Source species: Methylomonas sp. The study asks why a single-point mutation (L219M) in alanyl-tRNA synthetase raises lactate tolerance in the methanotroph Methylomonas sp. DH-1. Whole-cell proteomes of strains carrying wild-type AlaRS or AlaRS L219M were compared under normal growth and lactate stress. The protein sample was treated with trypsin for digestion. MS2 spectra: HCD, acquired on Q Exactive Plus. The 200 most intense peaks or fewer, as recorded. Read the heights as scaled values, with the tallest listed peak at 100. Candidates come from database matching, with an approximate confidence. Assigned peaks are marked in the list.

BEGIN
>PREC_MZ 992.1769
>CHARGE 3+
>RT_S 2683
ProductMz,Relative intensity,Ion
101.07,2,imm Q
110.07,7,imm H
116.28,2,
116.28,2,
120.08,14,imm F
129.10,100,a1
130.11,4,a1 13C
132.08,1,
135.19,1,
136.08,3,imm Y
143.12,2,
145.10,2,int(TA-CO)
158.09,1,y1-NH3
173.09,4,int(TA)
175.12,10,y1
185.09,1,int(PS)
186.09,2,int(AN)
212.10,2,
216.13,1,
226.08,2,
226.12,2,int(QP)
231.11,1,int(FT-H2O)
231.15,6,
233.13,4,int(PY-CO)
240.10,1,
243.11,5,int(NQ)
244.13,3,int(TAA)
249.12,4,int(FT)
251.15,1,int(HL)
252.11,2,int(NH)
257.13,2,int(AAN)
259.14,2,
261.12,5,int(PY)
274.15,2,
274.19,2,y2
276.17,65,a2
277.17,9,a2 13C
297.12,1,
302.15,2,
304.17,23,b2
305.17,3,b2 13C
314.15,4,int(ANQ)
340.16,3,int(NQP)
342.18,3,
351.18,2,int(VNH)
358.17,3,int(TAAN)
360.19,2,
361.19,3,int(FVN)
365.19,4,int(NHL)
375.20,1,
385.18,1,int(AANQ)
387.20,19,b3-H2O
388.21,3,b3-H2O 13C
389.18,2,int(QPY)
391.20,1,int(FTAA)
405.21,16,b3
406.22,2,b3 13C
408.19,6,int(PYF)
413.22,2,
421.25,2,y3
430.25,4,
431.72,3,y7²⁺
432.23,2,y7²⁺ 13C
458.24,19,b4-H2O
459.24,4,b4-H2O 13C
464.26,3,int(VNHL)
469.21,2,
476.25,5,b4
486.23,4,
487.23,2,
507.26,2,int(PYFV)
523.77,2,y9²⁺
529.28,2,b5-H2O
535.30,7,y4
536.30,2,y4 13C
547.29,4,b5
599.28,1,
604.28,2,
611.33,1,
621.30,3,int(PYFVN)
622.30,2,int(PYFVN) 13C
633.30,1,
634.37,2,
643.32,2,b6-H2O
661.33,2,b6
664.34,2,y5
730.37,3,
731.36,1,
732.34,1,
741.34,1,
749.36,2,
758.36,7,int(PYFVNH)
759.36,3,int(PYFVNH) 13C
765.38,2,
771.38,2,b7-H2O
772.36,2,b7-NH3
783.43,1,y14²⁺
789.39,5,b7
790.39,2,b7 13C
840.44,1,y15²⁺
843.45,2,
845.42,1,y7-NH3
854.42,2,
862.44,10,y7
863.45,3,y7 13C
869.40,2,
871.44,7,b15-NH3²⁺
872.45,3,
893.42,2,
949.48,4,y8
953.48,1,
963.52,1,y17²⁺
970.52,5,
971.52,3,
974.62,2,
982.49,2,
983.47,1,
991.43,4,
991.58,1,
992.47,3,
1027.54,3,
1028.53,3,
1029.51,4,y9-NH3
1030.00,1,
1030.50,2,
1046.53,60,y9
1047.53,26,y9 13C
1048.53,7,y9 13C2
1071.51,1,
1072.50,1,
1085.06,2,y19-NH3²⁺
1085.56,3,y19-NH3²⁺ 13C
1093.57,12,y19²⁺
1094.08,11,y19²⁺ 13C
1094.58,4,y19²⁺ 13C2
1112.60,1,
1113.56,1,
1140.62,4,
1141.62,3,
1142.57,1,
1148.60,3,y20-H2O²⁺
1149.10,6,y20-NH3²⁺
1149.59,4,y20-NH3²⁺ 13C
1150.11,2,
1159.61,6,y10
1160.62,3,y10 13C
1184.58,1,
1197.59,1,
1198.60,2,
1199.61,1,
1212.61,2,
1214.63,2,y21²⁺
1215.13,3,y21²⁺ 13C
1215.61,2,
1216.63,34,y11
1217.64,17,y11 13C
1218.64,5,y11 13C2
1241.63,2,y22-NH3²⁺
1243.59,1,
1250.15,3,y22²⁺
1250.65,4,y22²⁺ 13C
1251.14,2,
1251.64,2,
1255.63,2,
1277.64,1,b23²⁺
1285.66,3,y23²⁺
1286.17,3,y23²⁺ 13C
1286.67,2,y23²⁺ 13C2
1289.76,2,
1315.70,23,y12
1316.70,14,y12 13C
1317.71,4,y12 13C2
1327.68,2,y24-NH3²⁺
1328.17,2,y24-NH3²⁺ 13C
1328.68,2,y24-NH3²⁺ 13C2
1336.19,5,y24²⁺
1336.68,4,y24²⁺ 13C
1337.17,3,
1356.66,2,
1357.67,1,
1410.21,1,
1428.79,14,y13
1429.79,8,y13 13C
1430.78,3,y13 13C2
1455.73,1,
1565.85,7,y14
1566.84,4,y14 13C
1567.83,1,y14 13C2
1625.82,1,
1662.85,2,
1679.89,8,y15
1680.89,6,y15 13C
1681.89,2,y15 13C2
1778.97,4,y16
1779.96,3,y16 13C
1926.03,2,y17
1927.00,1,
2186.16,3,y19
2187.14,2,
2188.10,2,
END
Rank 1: [Carbamidomethyl]-VFTAANQPYFVNHLVGLPSPTENFVR
Assignment confidence: likely
Other candidates: none in contention
Precursor neutral mass: 2973.509 Da